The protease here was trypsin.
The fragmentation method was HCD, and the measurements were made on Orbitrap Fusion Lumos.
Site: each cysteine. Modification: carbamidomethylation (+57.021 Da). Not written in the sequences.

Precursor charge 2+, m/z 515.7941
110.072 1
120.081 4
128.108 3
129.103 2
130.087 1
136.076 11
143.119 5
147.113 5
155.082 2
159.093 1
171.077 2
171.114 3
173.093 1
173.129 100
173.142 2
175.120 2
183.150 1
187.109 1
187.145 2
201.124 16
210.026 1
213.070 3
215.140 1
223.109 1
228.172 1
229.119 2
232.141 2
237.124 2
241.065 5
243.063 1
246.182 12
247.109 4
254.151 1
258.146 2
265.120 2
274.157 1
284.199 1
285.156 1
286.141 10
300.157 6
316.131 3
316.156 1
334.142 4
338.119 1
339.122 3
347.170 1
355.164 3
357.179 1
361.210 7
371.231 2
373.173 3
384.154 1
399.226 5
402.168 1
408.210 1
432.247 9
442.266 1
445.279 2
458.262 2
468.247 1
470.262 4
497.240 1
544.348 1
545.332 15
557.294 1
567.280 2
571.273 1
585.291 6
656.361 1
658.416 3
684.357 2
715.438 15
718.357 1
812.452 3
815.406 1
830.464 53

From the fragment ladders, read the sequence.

Neutral precursor mass: 1029.574 Da, from m/z 515.7941 at charge 2+.

The y ladder begins at 19.018 (water plus a proton) and is read from the C-terminus:
y1 147.113: +128.095 = K
y2 246.182: +99.069 = V
y3 361.210: +115.028 = D
y4 432.247: +71.037 = A
y5 545.332: +113.085 = L/I
y6 658.416: +113.084 = L/I
y7 715.438: +57.022 = G
y8 830.464: +115.026 = D
Subtract the last y ion from the whole peptide (MH+): 200.12 = possibly L/I + S, or T + V

b ions, from the N-terminus, starting at a proton (1.007):
b2 201.124: +200.117 = possibly L/I + S, or T + V
b4 373.173: +172.049 = possibly D + G

Sequence with mass gaps: [200.117 Da]DGLLADVK. L stands for leucine or isoleucine, which have the same mass.

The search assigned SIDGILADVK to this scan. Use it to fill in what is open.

- SI: calculated 200.116, observed 200.117
The whole peptide comes to 1029.571 Da, against 1029.574 measured.

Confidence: very high
Identified fragments: 147.113 y(1) +K | 246.182 y(2) +V | 361.210 y(3) +D | 432.247 y(4) +A | 545.332 y(5) +L | 658.416 y(6) +I | 715.438 y(7) +G | 830.464 y(8) +D | 201.124 b(2) +SI | 373.173 b(4) +DG | 129.103 y(1)-18 | 130.087 y(1)-17 | 228.172 y(2)-18 | 812.452 y(8)-18 | 355.164 b(4)-18 | 468.247 b(5)-18 | 173.129 a(2) | 143.119 int(GI-28) | 171.114 int(GI) | 229.119 int(ID) | 284.199 int(GIL) | 286.141 int(IDG) | 300.157 int(LAD) | 399.226 int(IDGI)